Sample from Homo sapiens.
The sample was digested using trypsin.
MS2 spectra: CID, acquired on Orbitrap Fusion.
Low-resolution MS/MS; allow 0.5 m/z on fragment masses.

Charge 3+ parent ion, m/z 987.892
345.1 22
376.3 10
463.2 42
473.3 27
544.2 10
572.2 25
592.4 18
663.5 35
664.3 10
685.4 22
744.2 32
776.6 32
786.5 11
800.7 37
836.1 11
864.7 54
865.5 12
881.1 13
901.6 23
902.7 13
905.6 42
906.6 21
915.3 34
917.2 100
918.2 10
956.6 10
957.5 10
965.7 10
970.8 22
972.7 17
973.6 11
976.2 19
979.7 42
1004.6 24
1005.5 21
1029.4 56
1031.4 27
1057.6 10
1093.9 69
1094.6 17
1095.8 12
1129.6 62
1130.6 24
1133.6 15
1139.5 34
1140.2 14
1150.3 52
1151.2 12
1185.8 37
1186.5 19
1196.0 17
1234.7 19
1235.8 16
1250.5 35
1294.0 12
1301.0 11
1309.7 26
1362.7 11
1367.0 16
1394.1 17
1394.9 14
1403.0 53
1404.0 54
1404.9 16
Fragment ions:
m/z 376.3: y1
m/z 463.2: y2
m/z 592.4: y3
m/z 663.5: y4
m/z 776.6: y5
m/z 905.6: y6
m/z 1004.6: y7
m/z 1133.6: y8
m/z 1234.7: y9
m/z 1362.7: y10
m/z 917.2: y12 2+
m/z 1031.4: y14 2+
m/z 1139.5: y16 2+
m/z 1196.0: y17 2+
m/z 1309.7: y19 2+
m/z 345.1: b1
m/z 473.3: b2
m/z 572.2: b3
m/z 685.4: b4
m/z 901.6: b6
m/z 1129.6: b8
m/z 744.2: b9 2+
m/z 800.7: b10 2+
m/z 864.7: b11 2+
m/z 915.3: b12 2+
m/z 979.7: b13 2+
m/z 1029.4: b14 2+
m/z 1093.9: b15 2+
m/z 1150.3: b16 2+
m/z 1185.8: b17 2+
m/z 1250.5: b18 2+
m/z 1294.0: b19 2+
m/z 965.7: y13-H2O 2+
m/z 970.8: b13-H2O 2+
m/z 664.3: y4 M+1
m/z 902.7: b6 M+1
m/z 906.6: y6 M+1
m/z 1130.6: b8 M+1
m/z 1235.8: y9 M+1
Best hit: (+229.16)-DQVISELDK(+229.16)LQTEVELAESK(+229.16), 99%
Modifications: a TMT 6/10/11-plex tag on the N-terminus, a TMT 6/10/11-plex tag on K9 and a TMT 6/10/11-plex tag on K20; Intensity explained: 74%; Bonds covered: 17 of 19; From protein: Disks large homolog 5 (DLG5, Q8TDM6); Location: 440-459; Precursor neutral mass: 2960.654 Da; Order taken from the database: S5-E6, L7-D8